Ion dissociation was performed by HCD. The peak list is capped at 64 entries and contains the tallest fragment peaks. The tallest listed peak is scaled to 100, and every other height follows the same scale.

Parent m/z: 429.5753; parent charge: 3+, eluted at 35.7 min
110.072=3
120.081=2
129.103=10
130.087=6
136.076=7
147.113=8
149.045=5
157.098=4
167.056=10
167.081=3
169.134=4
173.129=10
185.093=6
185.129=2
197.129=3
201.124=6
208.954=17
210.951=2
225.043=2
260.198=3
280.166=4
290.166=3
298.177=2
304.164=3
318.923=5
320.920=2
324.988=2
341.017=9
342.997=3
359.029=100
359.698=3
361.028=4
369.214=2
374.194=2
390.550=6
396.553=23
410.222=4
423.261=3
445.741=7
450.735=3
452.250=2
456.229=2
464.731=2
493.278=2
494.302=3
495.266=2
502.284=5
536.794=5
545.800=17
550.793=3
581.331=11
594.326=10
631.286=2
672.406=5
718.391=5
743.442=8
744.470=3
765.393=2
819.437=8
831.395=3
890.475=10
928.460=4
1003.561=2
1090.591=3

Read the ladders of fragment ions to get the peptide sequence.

For the precursor at m/z 429.5753 in charge state 3+, the neutral mass is 1285.704 Da.

y ladder as read from the C-terminus, with water plus a proton (19.018) as the base:
y1 147.113: +128.095 = K
y2 260.198: +113.085 = L/I
y3 423.261: +163.063 = Y
y4 494.302: +71.041 = A
y5 581.331: +87.029 = S
y6 718.391: +137.060 = H
y7 819.437: +101.046 = T
y8 890.475: +71.038 = A
y9 1003.561: +113.086 = L/I
y10 1090.591: +87.030 = S
From the end of the y ladder to the whole peptide (MH+): 196.12 = a gap that could be P + V

These singly charged ions give only part of the sequence: {196.12}SLATHSAYLK. Read L as L or I.

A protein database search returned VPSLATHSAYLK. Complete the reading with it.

196.12: VP, 196.121 by calculation
Its calculated mass is 1285.703 Da, and the precursor gives 1285.704.

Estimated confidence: 99%
Peak labels: [(110.072, "immonium H"), (129.103, "y_1-H2O+"), (130.087, "y_1-NH3+"), (136.076, "immonium Y"), (147.113, "y_1+"), (169.134, "a_2+"), (197.129, "b_2+"), (260.198, "y_2+"), (280.166, "internal PSL-H2O"), (298.177, "internal PSL"), (359.698, "y_6++"), (369.214, "internal PSLA"), (396.553, "y_11+++"), (410.222, "y_7++"), (423.261, "y_3+"), (445.741, "y_8++"), (493.278, "y_9-H2O++"), (494.302, "y_4+"), (502.284, "y_9++"), (536.794, "y_10-H2O++"), (545.800, "y_10++"), (581.331, "y_5+"), (594.326, "y_11++"), (718.391, "y_6+"), (819.437, "y_7+"), (890.475, "y_8+"), (1003.561, "y_9+"), (1090.591, "y_10+")]